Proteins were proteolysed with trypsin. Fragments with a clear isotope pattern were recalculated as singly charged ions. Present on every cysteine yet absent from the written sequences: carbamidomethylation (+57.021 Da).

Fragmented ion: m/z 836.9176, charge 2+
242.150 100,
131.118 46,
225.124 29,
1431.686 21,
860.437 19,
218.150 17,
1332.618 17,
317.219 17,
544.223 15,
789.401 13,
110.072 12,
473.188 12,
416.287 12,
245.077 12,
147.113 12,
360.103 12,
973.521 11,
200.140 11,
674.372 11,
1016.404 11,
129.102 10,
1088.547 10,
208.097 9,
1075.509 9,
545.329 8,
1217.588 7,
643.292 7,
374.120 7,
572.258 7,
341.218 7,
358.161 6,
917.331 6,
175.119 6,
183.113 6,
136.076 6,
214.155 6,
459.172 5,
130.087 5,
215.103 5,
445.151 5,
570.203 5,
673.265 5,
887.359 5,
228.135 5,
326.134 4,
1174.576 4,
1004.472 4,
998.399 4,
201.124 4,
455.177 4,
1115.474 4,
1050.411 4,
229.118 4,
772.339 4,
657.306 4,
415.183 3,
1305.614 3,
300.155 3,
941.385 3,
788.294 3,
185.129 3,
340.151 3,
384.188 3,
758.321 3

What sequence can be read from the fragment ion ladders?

For precursor m/z 836.9176 and charge 2+: neutral mass 1671.821 Da.

y series, read from the C-terminus, starting from water plus a proton (19.018):
y1 147.113: +128.095 = K
y2 218.150: +71.037 = A
y3 317.219: +99.069 = V
y4 416.287: +99.068 = V
y5 545.329: +129.042 = E
y6 674.372: +129.043 = E
y7 789.401: +115.029 = D
y8 860.437: +71.036 = A
y9 973.521: +113.084 = L/I
y10 1088.547: +115.026 = D
y11 1217.588: +129.041 = E
y12 1332.618: +115.030 = D
y13 1431.686: +99.068 = V
Final y -> MH+: 241.14 = possibly L/I + Q (order not shown)

b series (read from the N-terminus; start 1.007, a proton):
b2 242.150: +241.143 = possibly L/I + Q (order not shown)
b3 341.218: +99.068 = V

Putting the steps together: <241.143>VDEDLADEEVVAK. This is not a full sequence. I and L are not distinguished.

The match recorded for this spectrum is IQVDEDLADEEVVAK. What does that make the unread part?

- IQ: calculated 241.143, observed 241.143
Total: 1671.820 Da calculated, 1671.821 Da from the precursor.

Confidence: secure
Peak annotations:
ion	m/z
y(1)	147.113
y(2)	218.150
y(3)	317.219
y(4)	416.287
y(5)	545.329
y(6)	674.372
y(7)	789.401
y(8)	860.437
y(9)	973.521
y(10)	1088.547
y(11)	1217.588
y(12)	1332.618
y(13)	1431.686
b(2)	242.150
b(3)	341.218
y(1)-H2O	129.102
y(1)-NH3	130.087
y(2)-H2O	200.140
y(2)-NH3	201.124
b(2)-NH3	225.124
a(2)	214.155
int. LA	185.129
int. VD	215.103
int. QV	228.135
int. DL	229.118
int. DE	245.077
int. DLA	300.155
int. EDL-H2O	340.151
int. EDL	358.161
int. DED	360.103
int. DEE	374.120
int. DLAD	415.183
int. VDED	459.172
int. DEDL	473.188